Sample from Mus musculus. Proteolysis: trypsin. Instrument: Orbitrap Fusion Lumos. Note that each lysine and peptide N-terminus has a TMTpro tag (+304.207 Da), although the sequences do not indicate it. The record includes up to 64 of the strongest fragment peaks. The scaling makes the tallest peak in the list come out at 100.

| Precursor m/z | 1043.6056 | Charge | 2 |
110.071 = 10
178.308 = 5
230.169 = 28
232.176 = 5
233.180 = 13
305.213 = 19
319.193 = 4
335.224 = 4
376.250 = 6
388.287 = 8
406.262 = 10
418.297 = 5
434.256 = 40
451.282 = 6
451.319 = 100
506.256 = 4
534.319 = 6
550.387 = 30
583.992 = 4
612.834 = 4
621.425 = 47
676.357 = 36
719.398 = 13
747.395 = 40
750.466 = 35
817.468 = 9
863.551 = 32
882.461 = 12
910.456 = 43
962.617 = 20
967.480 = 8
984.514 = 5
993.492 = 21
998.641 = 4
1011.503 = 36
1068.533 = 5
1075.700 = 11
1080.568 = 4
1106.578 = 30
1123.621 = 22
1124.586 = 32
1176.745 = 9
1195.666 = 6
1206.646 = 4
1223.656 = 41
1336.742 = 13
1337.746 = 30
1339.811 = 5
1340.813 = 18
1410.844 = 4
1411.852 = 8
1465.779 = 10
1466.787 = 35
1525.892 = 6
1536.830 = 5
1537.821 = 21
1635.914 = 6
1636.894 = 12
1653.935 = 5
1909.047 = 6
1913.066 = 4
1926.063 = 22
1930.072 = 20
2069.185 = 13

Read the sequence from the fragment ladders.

The 2+ precursor at m/z 1043.6056 corresponds to a neutral mass of 2085.197 Da.

y ladder, starting at 19.018 for water plus a proton, read from the C-terminus:
y1 451.319: +432.301 = K(+304.21)
y2 550.387: +99.068 = V
y3 621.425: +71.038 = A
y4 750.466: +129.041 = E
y5 863.551: +113.085 = L/I
y6 962.617: +99.066 = V
y7 1075.700: +113.083 = L/I
y8 1176.745: +101.045 = T
y9 1339.811: +163.066 = Y
y10 1410.844: +71.033 = A
Last y -> MH+ (whole peptide): 675.36 = a stretch of undetermined residues

Reading from the N-terminal end, the b series starts at a proton (1.007):
b1 434.256: +433.249 = E with the terminal +304.21
b3 676.357: +242.101 = a mass that would fit N + Q
b4 747.395: +71.038 = A
b5 910.456: +163.061 = Y
b6 1011.503: +101.047 = T
b7 1124.586: +113.083 = L/I
b8 1223.656: +99.070 = V
b9 1336.742: +113.086 = L/I
b10 1465.779: +129.037 = E
b11 1536.830: +71.051 = A
From the end of the b ladder to the whole peptide (MH+, less water): 531.36 = a mass that would fit K(+304.21) + V

These singly charged ions give only part of the sequence: E<gap 242.101>AYTLVLEAVK. L stands for leucine or isoleucine, which have the same mass.

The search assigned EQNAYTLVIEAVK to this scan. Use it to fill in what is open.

- QN: calculated 242.102, observed 242.101
The whole peptide comes to 2085.197 Da, against 2085.197 measured.

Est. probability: 99%
Annotated peaks: 305.213: cleaved tag; 406.262: a1; 434.256: b1; 451.319: y1; 534.319: a2; 550.387: y2; 621.425: y3; 676.357: b3; 719.398: a4; 747.395: b4; 750.466: y4; 863.551: y5; 882.461: a5; 910.456: b5; 962.617: y6; 993.492: b6-H2O; 1011.503: b6; 1075.700: y7; 1106.578: b7-H2O; 1124.586: b7; 1176.745: y8; 1195.666: a8; 1223.656: b8; 1336.742: b9; 1339.811: y9; 1410.844: y10; 1465.779: b10; 1536.830: b11